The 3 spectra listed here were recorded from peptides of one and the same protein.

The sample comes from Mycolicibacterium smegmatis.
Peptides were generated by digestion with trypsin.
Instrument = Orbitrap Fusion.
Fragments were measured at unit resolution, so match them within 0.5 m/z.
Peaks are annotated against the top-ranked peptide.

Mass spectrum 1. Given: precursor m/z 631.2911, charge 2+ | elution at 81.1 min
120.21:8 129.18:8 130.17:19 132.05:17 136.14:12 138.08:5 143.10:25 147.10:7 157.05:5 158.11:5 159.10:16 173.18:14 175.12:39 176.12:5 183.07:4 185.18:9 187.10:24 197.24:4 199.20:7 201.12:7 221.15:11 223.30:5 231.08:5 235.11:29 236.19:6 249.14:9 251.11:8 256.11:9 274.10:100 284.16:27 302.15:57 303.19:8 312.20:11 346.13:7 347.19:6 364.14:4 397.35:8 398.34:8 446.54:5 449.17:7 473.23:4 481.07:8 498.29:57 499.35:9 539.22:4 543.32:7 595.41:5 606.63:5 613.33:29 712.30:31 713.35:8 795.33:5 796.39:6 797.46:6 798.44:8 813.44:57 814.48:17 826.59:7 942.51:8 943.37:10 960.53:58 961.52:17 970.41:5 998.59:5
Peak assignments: 120.21: Imm-F, 157.05: y1-18, 158.11: y1-17, 159.10: Imm-W, 175.12: y1, 274.10: a2, 284.16: b2-18, 302.15: b2, 312.20: y2, 449.17: b3, 498.29: y3, 499.35: y3 isotope, 595.41: y4-18, 613.33: y4, 712.30: y5, 713.35: y5 isotope, 795.33: y6-18, 796.39: y6-17, 813.44: y6, 814.48: y6 isotope, 942.51: y7-18, 960.53: y7, 961.52: y7 isotope
Peptide candidates:
* DWFTVDWHR | firm

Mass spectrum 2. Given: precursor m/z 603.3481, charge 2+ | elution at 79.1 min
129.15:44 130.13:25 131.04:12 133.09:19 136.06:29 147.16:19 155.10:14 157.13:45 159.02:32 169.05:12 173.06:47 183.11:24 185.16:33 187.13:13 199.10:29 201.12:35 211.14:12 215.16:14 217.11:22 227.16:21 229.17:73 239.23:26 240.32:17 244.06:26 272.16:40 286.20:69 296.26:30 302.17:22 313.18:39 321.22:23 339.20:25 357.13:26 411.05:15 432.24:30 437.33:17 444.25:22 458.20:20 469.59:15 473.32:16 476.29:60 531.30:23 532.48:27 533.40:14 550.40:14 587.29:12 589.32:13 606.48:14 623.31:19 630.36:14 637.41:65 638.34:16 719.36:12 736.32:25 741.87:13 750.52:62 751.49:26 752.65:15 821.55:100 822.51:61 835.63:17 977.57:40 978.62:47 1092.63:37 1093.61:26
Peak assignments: 136.06: Imm-Y, 157.13: y1-18, 201.12: a2, 211.14: b2-18, 229.17: b2, 286.20: b3, 321.22: y2-17, 437.33: y3, 550.40: y4, 637.41: y5, 638.34: y5 isotope, 750.52: y6, 821.55: y7, 822.51: y7 isotope, 977.57: y9, 1092.63: y10, 1093.61: y10 isotope
Peptide candidates:
* IDGVALSLVYR | firm

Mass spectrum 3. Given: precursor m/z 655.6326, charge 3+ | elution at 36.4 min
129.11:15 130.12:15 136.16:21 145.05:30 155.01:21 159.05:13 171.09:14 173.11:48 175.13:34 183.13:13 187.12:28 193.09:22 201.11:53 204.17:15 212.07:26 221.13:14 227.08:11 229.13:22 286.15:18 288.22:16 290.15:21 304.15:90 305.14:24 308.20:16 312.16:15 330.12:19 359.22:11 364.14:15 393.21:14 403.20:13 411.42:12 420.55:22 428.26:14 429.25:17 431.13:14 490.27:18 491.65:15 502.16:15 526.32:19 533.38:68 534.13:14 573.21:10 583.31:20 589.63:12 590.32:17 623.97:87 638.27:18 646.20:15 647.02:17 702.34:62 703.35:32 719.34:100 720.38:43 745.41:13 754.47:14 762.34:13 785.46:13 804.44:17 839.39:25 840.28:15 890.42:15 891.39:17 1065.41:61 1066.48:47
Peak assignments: 145.05: a2, 173.11: b2, 175.13: y1, 212.07: b3-18, 286.15: y2-18, 304.15: y2, 359.22: b4, 490.27: y4, 533.38: y9^2+, 702.34: y6, 703.35: y6 isotope, 754.47: y13^2+, 839.39: y7, 840.28: y7 isotope, 1065.41: y9, 1066.48: y9 isotope
Peptide candidates:
* ATGEVEAELPEHPDADER | firm

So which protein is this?
DNA ligase A (ligA, A0QUW7).

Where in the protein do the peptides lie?
ATGEVEAELPEHPDADER (5-22), IDGVALSLVYR (132-142), DWFTVDWHR (587-595).

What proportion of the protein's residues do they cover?
The coverage comes to 38 of 701 residues, or 5%.